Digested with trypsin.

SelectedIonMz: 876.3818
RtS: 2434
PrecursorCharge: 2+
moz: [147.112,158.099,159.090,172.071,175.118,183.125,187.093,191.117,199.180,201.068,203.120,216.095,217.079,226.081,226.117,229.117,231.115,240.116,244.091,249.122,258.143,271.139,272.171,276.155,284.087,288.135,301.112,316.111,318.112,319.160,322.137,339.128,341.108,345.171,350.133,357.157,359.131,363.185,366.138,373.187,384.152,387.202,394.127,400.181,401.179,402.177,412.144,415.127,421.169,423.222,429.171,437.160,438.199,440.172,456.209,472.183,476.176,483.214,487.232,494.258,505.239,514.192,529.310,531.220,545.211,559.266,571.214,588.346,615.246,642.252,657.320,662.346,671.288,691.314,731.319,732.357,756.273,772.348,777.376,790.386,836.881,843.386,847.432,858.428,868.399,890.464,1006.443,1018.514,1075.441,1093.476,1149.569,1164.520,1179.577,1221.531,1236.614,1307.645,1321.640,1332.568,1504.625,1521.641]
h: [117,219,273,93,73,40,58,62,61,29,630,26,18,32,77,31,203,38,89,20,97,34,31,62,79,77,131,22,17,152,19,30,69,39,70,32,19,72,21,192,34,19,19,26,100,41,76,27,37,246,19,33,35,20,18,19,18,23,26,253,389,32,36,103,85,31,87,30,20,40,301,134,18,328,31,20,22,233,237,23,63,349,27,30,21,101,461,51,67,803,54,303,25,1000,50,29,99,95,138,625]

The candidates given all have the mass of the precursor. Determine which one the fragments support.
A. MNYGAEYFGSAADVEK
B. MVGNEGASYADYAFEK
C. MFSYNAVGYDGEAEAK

Option B, MVGNEGASYADYAFEK. b and y ions that find a matching peak: 2 for A, 16 for B and 1 for C.

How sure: confident, 99%
Ion assignments:
y11: 1221.531
y9: 1093.476
a2: 203.120
y14: 1521.641
y8: 1006.443
y7: 843.386
y10: 1164.520
y5: 657.320
y4: 494.258
y3: 423.222
y6: 772.348
b2: 231.115
y14-NH3: 1504.625
internal GNE: 301.112
y1: 147.112
b5: 531.220
y2-H2O: 258.143
y12-H2O: 1332.568
internal GN: 172.071
internal NE: 244.091
b6-NH3: 571.214
b3: 288.135
internal YAD: 350.133
y2: 276.155
b4: 402.177
b7-NH3: 642.252
internal ADYA: 421.169
internal VGN: 271.139
b5-NH3: 514.192
internal NE-H2O: 226.081
internal VGNE: 400.181
internal GAS: 216.095
internal ASY: 322.137